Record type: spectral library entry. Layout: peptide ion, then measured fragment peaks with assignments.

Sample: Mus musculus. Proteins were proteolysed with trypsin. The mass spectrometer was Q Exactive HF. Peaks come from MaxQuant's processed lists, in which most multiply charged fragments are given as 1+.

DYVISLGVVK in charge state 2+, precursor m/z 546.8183
84.044 / 9
84.081 / 11 [imm K-NH3]
85.010 / 5
85.039 / 4
86.096 / 77 [imm L/I]
87.044 / 11
88.039 / 3 [a1]
89.060 / 79
92.016 / 4
101.071 / 4
102.055 / 6
110.071 / 4
120.081 / 14
129.102 / 11 [y1-H2O]
130.065 / 5
130.086 / 6 [y1-NH3]
131.070 / 3
133.086 / 58
136.076 / 26 [imm Y]
143.118 / 17 [LG-CO internal]
146.063 / 6
147.113 / 9 [y1]
155.081 / 3
159.091 / 14
160.042 / 6
166.086 / 3
171.113 / 6 [LG internal]
175.119 / 6
177.112 / 12
178.053 / 13
185.092 / 3
185.164 / 8 [VI-CO internal]
188.070 / 7
197.128 / 3
201.124 / 8 [IS internal]
205.096 / 11
210.025 / 15
211.144 / 3
213.159 / 4 [VI internal]
223.107 / 5
227.175 / 3
229.118 / 12
229.154 / 5 [y2-NH3]
233.091 / 6
242.150 / 4
246.180 / 11 [y2]
251.102 / 100 [a2]
257.160 / 5
258.144 / 10 [SLG internal]
279.097 / 39 [b2]
303.085 / 5
318.181 / 8
325.187 / 3
329.217 / 5
339.201 / 5
357.214 / 7 [SLGV internal]
378.165 / 6 [b3]
402.271 / 7 [y4]
438.270 / 4
515.354 / 5 [y5]
602.386 / 21 [y6]
715.469 / 20 [y7]
726.328 / 3
814.539 / 11 [y8]
Estimated confidence: very strong, 99%

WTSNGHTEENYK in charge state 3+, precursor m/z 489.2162
102.055 / 7 [imm E]
110.071 / 68 [imm H]
115.021 / 6
119.049 / 6
129.102 / 46 [y1-H2O]
130.065 / 63
130.086 / 33 [y1-NH3]
132.081 / 56
136.076 / 74 [imm Y]
142.065 / 9
147.113 / 40 [y1]
151.021 / 6
156.076 / 17
157.061 / 6
159.091 / 100 [imm W]
160.042 / 10
160.076 / 8
167.056 / 7
167.093 / 5
169.133 / 11
170.060 / 76
170.096 / 7
175.118 / 11
176.020 / 6
178.053 / 28
182.081 / 8
192.015 / 5
195.088 / 6
202.082 / 7
210.025 / 73
212.041 / 8
212.103 / 12
215.118 / 6
223.155 / 8
231.097 / 5
242.129 / 7
243.112 / 5
246.182 / 5
251.150 / 7
260.040 / 30
271.107 / 7
288.201 / 10
310.175 / 20 [y2]
360.148 / 6 [TSNG internal]
400.984 / 19
418.994 / 63
424.220 / 11 [y3]
451.704 / 5 [y7-H2O^2]
477.537 / 5
520.207 / 6
529.206 / 8 [b5-NH3]
553.261 / 9 [y4]
581.244 / 6 [y10-NH3^2]
638.264 / 16
682.303 / 8 [y5]
782.338 / 8
783.349 / 36 [y6]
920.411 / 13 [y7]
977.423 / 7 [y8]
1091.471 / 10 [y9]
1143.463 / 6
1178.497 / 12 [y10]
1279.552 / 8 [y11]
1467.151 / 5
Estimated confidence: very strong, 99%